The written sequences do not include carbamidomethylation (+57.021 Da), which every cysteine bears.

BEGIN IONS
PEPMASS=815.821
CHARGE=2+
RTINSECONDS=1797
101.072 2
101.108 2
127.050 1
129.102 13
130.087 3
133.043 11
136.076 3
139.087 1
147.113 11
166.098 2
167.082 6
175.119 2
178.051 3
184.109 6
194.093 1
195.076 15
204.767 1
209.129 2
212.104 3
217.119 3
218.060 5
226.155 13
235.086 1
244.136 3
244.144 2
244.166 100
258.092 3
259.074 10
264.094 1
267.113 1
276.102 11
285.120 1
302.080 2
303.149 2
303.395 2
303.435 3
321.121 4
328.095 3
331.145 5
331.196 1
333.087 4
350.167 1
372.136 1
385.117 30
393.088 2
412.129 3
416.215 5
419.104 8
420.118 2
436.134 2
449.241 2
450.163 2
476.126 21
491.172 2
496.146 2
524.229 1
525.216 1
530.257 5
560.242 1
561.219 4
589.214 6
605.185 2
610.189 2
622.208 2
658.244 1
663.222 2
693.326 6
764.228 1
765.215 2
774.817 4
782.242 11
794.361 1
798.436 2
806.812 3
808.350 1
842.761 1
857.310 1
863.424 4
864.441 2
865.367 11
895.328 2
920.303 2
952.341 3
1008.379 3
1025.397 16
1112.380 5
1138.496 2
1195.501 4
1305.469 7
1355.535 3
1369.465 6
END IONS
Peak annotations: 101.07 [a1]; 101.11 [imm. K]; 129.10 [y1-H2O]; 130.09 [y1-NH3]; 133.04 [imm. C(cam)]; 136.08 [imm. Y]; 147.11 [y1]; 212.10 [b2-CH4SO]; 218.06 [internal CG]; 226.16 [y2-H2O]; 244.17 [y2]; 258.09 [b2-H2O]; 259.07 [b2-NH3]; 276.10 [b2]; 331.15 [internal CGL]; 333.09 [internal CGD]; 372.14 [b3-CH4SO]; 416.22 [y4]; 419.10 [b3-NH3]; 436.13 [b3]; 450.16 [internal GDYN]; 476.13 [b4-NH3]; 491.17 [internal CGLC]; 530.26 [y5]; 589.21 [b5-NH3]; 693.33 [y6]; 806.81 [p-H2O 2+]; 808.35 [y7]; 865.37 [y8]; 920.30 [b8-H2O]; 1008.38 [y9-NH3]; 1025.40 [y9]; 1138.50 [y10]; 1195.50 [y11]; 1355.54 [y12]; 1369.47 [b12-H2O]
First choice: QM(ox)CGLCGDYNGDPK, 0.99
Calculated mass: 1629.6222 Da | Explained intensity: 64% | Bond coverage: 11 of 13 | Organism: Mus musculus | Neutral mass: 1629.627 Da | Stretches of unproven order: Q1-M2, G11-D12

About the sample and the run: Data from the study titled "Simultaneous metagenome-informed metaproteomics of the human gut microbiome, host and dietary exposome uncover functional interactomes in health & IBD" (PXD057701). Species listed for the study: Homo sapiens and Mus musculus. Peptides were produced with trypsin as the protease. Fragmentation type: HCD.